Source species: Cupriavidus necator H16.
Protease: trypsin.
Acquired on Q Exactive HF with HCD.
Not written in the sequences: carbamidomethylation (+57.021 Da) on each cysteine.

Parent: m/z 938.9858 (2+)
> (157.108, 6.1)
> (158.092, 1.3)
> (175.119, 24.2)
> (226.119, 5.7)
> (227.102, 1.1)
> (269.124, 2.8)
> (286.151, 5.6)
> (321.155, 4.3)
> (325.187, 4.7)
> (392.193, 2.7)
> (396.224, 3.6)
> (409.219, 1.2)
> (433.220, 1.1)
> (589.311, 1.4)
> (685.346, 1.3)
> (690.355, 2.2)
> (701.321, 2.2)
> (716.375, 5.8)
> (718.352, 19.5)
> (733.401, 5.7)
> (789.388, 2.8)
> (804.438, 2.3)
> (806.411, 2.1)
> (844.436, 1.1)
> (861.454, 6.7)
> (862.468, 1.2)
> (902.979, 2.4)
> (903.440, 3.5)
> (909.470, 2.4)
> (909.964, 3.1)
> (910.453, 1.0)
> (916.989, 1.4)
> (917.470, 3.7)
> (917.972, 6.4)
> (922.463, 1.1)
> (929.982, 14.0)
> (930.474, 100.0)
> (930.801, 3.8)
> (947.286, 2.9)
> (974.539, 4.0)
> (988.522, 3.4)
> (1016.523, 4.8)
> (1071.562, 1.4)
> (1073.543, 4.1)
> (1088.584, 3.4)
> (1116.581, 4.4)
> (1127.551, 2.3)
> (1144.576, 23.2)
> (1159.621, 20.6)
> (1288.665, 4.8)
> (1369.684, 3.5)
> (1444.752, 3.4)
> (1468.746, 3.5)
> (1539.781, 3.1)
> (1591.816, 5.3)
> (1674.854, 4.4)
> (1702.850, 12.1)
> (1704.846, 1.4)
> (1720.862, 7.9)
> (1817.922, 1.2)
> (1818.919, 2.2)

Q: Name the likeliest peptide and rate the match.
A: REFGVEANIGAPQVAYR
ID confidence: high

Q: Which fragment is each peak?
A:
y1-H2O	157.11
y1-NH3	158.09
y1	175.12
internal-PQ	226.12
b2-NH3	269.12
b2	286.15
y2-NH3	321.16
internal-PQV	325.19
y3-NH3	392.19
internal-APQV	396.22
y3	409.22
b3	433.22
b5	589.31
b13^2	685.35
a6	690.36
b6-NH3	701.32
y6-NH3	716.38
b6	718.35
y6	733.40
b7	789.39
y7	804.44
y8-NH3	844.44
y8	861.45
b8	903.44
p-H2O^2	929.98
p-NH3^2	930.47
y9	974.54
a9	988.52
b9	1016.52
y10-NH3	1071.56
b10	1073.54
y10	1088.58
a11	1116.58
b11-NH3	1127.55
b11	1144.58
y11	1159.62
y12	1288.67
b13	1369.68
y14	1444.75
b14	1468.75
b15	1539.78
y15	1591.82
a16	1674.85
b16	1702.85
y16	1720.86

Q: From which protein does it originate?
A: Elongation factor G (fusA, Q0K611), residues 475 to 491.

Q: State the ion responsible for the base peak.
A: The signal at m/z 930.474 is annotated p-NH3^2: the whole peptide after loss of ammonia.

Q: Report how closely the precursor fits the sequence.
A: From the calculated m/z, 938.9868, an error of -1.1 ppm follows.

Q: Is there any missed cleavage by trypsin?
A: The sequence shows 1: after R1.